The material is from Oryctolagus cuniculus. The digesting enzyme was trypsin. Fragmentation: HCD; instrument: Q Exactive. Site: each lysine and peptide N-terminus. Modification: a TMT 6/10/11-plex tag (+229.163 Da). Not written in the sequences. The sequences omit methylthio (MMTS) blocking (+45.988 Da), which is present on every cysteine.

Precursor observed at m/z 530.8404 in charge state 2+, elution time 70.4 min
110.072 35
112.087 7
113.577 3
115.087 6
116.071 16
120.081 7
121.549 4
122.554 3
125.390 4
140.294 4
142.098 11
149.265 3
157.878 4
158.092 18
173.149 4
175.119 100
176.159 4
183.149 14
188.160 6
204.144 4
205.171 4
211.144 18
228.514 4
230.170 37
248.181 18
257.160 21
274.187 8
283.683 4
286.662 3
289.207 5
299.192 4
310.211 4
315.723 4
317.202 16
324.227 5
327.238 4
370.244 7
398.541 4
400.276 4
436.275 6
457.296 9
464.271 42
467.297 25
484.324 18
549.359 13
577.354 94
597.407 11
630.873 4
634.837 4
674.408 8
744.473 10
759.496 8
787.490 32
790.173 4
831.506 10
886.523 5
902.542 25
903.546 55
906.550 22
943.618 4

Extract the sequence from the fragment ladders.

The precursor has m/z 530.8404 and charge 2+, which gives a neutral mass of 1059.666 Da.

y series, read from the C-terminus, beginning at water plus a proton (19.018):
y1 175.119: +156.101 = R
y2 274.187: +99.068 = V
y4 484.324: +210.137 = a gap, perhaps L/I + P
y5 597.407: +113.083 = L/I
y6 744.473: +147.066 = F
MH+ - last y ion: 316.20 = S with the terminal +229.16

b ladder (N-terminus first), start = proton (1.007):
b1 317.202: +316.195 = S with the terminal +229.16
b2 464.271: +147.069 = F
b3 577.354: +113.083 = L/I
b4 674.408: +97.054 = P
b5 787.490: +113.082 = L/I
Last b -> MH+ - H2O (whole peptide): 255.17 = a gap, perhaps R + V

Answer: the peptide is SFLPLVR, with calculated mass 1059.664 Da. Caveat: nothing in these steps tells L from I.

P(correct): 98%
Fragment ions: 175.119 -> y1; 274.187 -> y2; 484.324 -> y4; 597.407 -> y5; 744.473 -> y6; 317.202 -> b1; 464.271 -> b2; 577.354 -> b3; 674.408 -> b4; 787.490 -> b5; 158.092 -> y1-NH3; 257.160 -> y2-NH3; 370.244 -> y3-NH3; 467.297 -> y4-NH3; 289.207 -> a1; 436.275 -> a2; 549.359 -> a3; 759.496 -> a5; 183.149 -> int(LP-CO); 211.144 -> int(LP); 310.211 -> int(PLV); 324.227 -> int(LPL); 112.087 -> Imm-R-NH3; 120.081 -> Imm-F; 230.170 -> cleaved tag